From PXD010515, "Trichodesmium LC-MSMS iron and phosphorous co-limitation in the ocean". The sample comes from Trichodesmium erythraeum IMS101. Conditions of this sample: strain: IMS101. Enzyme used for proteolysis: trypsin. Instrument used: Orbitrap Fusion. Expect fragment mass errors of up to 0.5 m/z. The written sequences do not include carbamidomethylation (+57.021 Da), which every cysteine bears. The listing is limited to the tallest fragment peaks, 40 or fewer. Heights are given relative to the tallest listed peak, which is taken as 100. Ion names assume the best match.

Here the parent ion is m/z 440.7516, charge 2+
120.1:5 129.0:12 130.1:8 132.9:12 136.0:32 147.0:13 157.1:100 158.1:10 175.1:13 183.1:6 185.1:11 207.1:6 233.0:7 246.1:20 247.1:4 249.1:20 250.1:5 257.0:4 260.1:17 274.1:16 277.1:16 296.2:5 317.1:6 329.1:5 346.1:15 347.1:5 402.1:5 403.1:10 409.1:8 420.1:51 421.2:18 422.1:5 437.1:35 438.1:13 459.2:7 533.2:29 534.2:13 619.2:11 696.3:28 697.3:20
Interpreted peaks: y1-18 (129.0); imm Y (136.0); y1 (147.0); a2 (157.1); b2 (185.1); y2 (260.1); y3-18 (402.1); y3-17 (403.1); y3 (420.1); y3 13C (421.2); y4 (533.2); y4 13C (534.2); y5 (696.3)
First choice: AIYLCLK
Confidence in the match: secure, 99%
Modifications: only the fixed ones
Formula: C41H69N9O10S
Mass error: -0.2 ppm
Intensity explained: 55%
Backbone bonds with an ion: 5 of 6
Protein match: Photosystem I assembly protein Ycf4 (ycf4, Q118V7)
Position in protein: 144-150
Organism: Trichodesmium erythraeum
Measured neutral mass: 879.489 Da
Stretches of unproven order: A1-I2